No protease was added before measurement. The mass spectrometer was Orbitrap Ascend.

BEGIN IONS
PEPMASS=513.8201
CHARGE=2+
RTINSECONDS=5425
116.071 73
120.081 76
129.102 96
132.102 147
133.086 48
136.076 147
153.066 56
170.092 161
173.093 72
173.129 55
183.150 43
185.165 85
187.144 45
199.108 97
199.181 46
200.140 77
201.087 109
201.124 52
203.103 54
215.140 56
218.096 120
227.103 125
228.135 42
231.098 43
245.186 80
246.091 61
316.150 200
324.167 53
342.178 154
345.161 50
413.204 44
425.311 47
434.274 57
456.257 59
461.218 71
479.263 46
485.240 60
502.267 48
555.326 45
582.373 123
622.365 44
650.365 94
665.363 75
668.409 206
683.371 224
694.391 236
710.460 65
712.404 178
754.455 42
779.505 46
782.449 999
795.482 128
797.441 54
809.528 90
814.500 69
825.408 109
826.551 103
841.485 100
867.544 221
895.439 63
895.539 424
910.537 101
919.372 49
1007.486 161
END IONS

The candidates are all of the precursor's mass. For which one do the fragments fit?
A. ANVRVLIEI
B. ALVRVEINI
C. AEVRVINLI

C.

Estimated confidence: 0.99
Fragment ions: 132.102 (y1) | 245.186 (y2) | 826.551 (y7) | 201.087 (b2) | 456.257 (b4) | 555.326 (b5) | 668.409 (b6) | 782.449 (b7) | 895.539 (b8) | 710.460 (y6-NH3) | 809.528 (y7-NH3) | 173.093 (a2) | 754.455 (a7) | 867.544 (a8)